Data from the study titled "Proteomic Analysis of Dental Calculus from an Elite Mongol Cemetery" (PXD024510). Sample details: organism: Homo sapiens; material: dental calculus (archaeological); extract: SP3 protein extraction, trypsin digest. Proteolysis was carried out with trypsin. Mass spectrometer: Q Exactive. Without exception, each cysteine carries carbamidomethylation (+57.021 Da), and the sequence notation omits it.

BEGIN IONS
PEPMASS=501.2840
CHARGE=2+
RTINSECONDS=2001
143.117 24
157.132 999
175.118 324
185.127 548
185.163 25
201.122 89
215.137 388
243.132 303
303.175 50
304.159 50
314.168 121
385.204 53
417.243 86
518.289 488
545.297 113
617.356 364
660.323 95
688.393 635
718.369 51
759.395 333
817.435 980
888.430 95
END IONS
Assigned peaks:
  175.118 y1
  304.159 y2
  417.243 y3
  518.289 y4
  617.356 y5
  688.393 y6
  817.435 y7
  185.127 b2
  314.168 b3
  385.204 b4
  157.132 a2
  201.122 VT internal
  215.137 TL internal
  243.132 LE internal
Putative IDs:
* ALEAVTLER (confidence 99%)
Mods: none | Molecular formula: C43H76N12O15 | Precursor error: -1.9 ppm | Share of listed intensity explained: 87% | Backbone bonds with an ion: 7 of 8 | Order not shown by the fragments: A1-L2